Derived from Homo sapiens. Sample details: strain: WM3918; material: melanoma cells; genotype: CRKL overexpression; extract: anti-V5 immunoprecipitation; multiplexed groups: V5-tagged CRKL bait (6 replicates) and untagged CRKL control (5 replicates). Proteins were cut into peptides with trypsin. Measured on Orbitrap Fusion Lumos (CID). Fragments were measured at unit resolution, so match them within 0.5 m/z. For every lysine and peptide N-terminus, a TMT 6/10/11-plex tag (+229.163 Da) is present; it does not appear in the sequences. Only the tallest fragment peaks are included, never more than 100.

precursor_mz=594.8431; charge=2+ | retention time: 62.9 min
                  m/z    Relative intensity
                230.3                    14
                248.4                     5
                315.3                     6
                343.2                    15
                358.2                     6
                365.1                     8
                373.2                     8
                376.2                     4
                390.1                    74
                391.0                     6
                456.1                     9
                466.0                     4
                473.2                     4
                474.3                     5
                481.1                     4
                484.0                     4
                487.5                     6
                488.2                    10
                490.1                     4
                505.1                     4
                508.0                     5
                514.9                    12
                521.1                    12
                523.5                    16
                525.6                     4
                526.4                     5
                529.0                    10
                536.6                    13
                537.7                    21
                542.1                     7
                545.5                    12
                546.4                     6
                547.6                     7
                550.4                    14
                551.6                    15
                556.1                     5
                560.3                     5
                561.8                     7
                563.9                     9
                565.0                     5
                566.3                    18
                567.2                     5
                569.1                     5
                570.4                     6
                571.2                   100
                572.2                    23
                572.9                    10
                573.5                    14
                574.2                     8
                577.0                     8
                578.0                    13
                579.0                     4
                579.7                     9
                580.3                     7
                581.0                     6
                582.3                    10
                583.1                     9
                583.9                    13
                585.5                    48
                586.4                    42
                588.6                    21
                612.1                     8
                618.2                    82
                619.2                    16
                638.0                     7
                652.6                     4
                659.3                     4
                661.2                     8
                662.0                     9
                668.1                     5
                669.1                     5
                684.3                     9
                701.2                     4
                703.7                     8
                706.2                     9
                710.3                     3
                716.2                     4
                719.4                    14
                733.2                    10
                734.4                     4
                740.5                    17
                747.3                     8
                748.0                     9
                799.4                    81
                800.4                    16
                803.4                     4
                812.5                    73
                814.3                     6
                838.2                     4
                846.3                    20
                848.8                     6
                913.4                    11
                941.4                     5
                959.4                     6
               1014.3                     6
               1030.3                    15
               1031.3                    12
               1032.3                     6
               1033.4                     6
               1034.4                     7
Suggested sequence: LLDIDNTR
ID confidence: 0.99
Share of listed intensity explained: 41%
Bond coverage: 6 of 7
Protein's organism: Homo sapiens
Residues whose order the peaks leave open: T7-R8
Interpreted peaks: y3 (390.1), y4 (505.1), y5 (618.2), y6 (733.2), y7 (846.3), b1 (343.2), b2 (456.1), b3 (571.2), b4 (684.3), b5 (799.4), b6 (913.4), y3-NH3 (373.2), y6-NH3 (716.2), prec-H2O++ (585.5), y3 isotope (391.0), b3 isotope (572.2), y5 isotope (619.2), b5 isotope (800.4)